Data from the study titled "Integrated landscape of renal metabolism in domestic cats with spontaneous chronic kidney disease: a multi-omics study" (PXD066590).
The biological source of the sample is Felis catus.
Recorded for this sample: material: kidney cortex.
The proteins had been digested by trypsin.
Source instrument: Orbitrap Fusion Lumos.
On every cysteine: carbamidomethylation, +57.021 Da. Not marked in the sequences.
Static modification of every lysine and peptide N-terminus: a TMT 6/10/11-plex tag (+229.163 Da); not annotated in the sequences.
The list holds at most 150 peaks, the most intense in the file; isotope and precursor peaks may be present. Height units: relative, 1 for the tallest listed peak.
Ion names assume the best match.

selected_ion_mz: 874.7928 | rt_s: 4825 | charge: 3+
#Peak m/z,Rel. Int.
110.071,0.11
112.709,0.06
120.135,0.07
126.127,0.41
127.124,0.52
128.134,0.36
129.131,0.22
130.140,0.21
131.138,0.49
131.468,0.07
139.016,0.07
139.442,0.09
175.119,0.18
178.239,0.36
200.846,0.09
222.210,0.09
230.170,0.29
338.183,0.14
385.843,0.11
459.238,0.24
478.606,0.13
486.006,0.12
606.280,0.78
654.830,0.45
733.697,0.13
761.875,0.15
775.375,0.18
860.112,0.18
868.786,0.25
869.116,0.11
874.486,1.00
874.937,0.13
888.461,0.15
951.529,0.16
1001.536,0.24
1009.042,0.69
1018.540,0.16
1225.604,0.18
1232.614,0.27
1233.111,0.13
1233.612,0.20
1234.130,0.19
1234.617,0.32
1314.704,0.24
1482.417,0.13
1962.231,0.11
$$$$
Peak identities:
- y1, 175.119
- y2, 338.183
- y4, 606.280
- y8++, 654.830
- y10++, 761.875
- y15++, 1018.540
- b3, 459.238
- b6, 775.375
- b7, 888.461
- b8, 1001.536
- b11, 1314.704
- b14++, 951.529
- b15++, 1009.042
- parent-H2O+++, 868.786
- Imm-H, 110.071
- intact tag, 230.170
- tag reporter, 126.127
- tag reporter, 127.124
- tag reporter, 128.134
- tag reporter, 129.131
- tag reporter, 130.140
- tag reporter, 131.138
- parent-H2O+++ M+1, 869.116
Interpretation: GGDQTSLLVVDKETDHMYR, very strong
Calculated monoisotopic mass: 2621.3525 Da
Share of listed intensity explained: 61%
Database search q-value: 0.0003
From protein: PDZ domain-containing protein (PDZK1, A0ABI7ZKX1)
Protein positions: 386-404
Protein's organism: Felis catus